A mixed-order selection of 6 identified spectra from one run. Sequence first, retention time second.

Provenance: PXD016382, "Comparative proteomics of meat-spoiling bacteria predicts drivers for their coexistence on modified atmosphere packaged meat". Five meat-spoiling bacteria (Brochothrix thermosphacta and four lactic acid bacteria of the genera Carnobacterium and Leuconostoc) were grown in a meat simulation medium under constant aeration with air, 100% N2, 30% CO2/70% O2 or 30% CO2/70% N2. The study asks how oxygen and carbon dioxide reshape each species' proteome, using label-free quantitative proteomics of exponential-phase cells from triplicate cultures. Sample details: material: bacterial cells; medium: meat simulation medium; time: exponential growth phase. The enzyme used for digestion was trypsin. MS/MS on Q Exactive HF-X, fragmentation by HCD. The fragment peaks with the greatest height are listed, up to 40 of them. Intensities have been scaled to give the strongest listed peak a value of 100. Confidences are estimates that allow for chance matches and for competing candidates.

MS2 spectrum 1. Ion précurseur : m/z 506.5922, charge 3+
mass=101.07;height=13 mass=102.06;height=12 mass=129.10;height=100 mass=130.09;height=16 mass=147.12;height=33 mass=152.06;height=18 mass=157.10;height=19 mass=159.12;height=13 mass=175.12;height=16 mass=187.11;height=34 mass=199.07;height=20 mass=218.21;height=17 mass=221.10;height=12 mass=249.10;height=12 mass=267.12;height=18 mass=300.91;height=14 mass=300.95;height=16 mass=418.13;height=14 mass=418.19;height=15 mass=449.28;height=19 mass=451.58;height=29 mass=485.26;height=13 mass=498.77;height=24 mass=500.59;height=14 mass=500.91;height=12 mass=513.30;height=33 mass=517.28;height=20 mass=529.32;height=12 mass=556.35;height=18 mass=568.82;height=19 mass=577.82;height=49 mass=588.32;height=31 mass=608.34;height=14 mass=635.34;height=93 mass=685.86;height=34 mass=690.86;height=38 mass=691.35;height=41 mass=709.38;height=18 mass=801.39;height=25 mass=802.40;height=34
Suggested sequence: M(ox)TDEQNARPVNVK 0.99
Annotated peaks:
147.12  y_1
556.35  y_5
449.28  y_8++
513.30  y_9++
577.82  y_10++
635.34  y_11++
685.86  y_12++
249.10  b_2
129.10  y_1-H2O
130.09  y_1-NH3
568.82  y_10-H2O++
221.10  a_2
485.26  prec-CH4SO+++
500.91  prec-NH3+++
101.07  Q immonium
102.06  E immonium
RT (min): 24.6

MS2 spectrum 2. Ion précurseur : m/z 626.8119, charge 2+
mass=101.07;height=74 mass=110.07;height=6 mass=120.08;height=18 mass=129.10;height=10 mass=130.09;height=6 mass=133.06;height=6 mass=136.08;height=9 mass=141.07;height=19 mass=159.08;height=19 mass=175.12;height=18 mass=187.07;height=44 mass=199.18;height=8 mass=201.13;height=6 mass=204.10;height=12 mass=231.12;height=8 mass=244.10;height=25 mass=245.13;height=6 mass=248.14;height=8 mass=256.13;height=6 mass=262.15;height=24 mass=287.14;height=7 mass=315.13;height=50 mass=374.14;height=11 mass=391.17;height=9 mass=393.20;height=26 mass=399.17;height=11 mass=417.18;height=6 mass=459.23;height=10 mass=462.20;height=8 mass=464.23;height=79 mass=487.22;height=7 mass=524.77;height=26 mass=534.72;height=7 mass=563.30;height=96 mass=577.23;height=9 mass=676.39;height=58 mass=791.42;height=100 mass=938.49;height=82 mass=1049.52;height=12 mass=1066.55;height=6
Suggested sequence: ADQFDIVAMSR 0.99
Annotated peaks:
175.12  y_1
262.15  y_2
393.20  y_3
464.23  y_4
563.30  y_5
676.39  y_6
791.42  y_7
938.49  y_8
1066.55  y_9
187.07  b_2
315.13  b_3
462.20  b_4
577.23  b_5
245.13  y_2-NH3
1049.52  y_9-NH3
524.77  y_9-H2O++
159.08  a_2
287.14  a_3
244.10  DQ internal
391.17  DQF internal
101.07  Q immonium
120.08  F immonium
RT (min): 50.1

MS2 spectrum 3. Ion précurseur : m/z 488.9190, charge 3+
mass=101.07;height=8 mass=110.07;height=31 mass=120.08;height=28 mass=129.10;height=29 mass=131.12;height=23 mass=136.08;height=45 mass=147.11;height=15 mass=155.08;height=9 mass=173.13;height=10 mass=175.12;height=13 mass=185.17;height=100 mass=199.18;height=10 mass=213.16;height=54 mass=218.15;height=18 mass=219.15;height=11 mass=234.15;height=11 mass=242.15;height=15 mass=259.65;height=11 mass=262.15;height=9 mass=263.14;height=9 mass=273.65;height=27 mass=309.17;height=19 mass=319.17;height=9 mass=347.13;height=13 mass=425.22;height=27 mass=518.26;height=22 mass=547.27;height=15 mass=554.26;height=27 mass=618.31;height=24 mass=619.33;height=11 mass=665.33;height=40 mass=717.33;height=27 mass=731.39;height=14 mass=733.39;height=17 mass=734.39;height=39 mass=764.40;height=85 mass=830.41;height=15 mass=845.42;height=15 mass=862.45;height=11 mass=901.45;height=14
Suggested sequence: QANLHALYEYSR 0.99
Annotated peaks:
175.12  y_1
262.15  y_2
425.22  y_3
554.26  y_4
717.33  y_5
830.41  y_6
901.45  y_7
547.27  b_5-NH3
273.65  b_5-H2O++
618.31  b_6-NH3
309.17  b_6-H2O++
731.39  b_7-NH3
101.07  a_1
110.07  H immonium
136.08  Y immonium
Likely also present: VIVFAQGDK, 2+, precursor 488.78. Ions: y_1 147.11, b_2 213.16, y_3 319.17, y_5 518.26, y_6 665.33, y_7 764.40
RT (min): 40.7

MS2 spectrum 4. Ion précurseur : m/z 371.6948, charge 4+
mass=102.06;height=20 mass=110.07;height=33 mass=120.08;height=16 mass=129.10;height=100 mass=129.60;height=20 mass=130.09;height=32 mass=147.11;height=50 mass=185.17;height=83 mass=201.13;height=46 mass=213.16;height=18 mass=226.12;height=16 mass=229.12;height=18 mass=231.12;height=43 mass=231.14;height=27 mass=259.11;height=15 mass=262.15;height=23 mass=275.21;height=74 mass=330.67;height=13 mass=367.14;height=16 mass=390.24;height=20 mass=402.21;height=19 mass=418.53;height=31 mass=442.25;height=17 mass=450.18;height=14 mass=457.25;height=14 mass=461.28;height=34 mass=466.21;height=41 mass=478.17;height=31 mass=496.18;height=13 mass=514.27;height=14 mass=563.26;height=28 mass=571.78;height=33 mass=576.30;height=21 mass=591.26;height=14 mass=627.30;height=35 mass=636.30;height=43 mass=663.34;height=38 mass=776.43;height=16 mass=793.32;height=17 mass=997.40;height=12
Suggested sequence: IVEDNHLSDADKK 0.99
Annotated peaks:
147.11  y_1
275.21  y_2
390.24  y_3
461.28  y_4
231.14  y_4++
576.30  y_5
663.34  y_6
776.43  y_7
457.25  y_8++
514.27  y_9++
571.78  y_10++
636.30  y_11++
213.16  b_2
129.10  y_1-H2O
130.09  y_1-NH3
129.60  y_2-NH3++
627.30  y_11-H2O++
402.21  b_7-H2O++
185.17  a_2
201.13  LS internal
229.12  VE internal
367.14  DNH internal
496.18  EDNH internal
102.06  E immonium
110.07  H immonium
RT (min): 25.3

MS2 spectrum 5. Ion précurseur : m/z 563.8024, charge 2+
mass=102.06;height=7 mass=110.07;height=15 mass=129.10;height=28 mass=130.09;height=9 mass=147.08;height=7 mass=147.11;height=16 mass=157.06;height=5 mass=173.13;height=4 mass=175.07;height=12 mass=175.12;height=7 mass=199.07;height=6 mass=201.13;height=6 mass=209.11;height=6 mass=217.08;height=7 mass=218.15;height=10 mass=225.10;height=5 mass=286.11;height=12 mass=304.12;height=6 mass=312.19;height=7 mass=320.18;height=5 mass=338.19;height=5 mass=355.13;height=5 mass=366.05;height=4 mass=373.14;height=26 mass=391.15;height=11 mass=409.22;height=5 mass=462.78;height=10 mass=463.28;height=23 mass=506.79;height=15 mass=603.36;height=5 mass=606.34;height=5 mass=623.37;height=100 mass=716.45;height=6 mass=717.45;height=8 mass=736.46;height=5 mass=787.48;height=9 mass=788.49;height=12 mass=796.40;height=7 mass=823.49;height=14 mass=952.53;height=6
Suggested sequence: SSESIPTHLR 0.99
Annotated peaks:
175.12  y_1
623.37  y_5
312.19  y_5++
823.49  y_7
952.53  y_8
175.07  b_2
304.12  b_3
391.15  b_4
606.34  y_5-NH3
157.06  b_2-H2O
286.11  b_3-H2O
373.14  b_4-H2O
147.08  a_2
173.13  SI-CO internal
199.07  SE-H2O internal
201.13  SI internal
217.08  SE internal
102.06  E immonium
110.07  H immonium
RT (min): 32.4

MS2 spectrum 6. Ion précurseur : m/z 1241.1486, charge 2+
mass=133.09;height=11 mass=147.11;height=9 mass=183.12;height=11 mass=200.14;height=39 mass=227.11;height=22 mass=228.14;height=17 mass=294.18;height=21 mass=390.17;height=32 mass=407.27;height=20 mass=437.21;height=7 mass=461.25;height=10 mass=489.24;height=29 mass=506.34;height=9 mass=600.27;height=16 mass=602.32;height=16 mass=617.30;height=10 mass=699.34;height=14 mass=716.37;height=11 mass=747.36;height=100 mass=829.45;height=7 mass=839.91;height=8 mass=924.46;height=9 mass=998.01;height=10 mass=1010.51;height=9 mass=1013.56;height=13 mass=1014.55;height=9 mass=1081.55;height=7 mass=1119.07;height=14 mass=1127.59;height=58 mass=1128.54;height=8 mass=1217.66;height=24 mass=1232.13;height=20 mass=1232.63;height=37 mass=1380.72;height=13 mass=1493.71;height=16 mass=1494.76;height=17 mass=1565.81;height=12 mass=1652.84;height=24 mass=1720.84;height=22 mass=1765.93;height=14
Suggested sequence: QVPEYVLSANYGFGGHNAAVIFK 0.99
Annotated peaks:
147.11  y_1
294.18  y_2
407.27  y_3
506.34  y_4
1013.56  y_10
1217.66  y_12
1380.72  y_13
1494.76  y_14
1565.81  y_15
1652.84  y_16
1765.93  y_17
1127.59  y_21++
228.14  b_2
617.30  b_5
716.37  b_6
829.45  b_7
1119.07  y_21-NH3++
437.21  b_4-NH3
600.27  b_5-NH3
699.34  b_6-NH3
200.14  a_2
1232.13  prec-H2O++
1232.63  prec-NH3++
227.11  PE internal
390.17  PEY internal
489.24  VPEY internal
602.32  PEYVL internal
RT (min): 55.5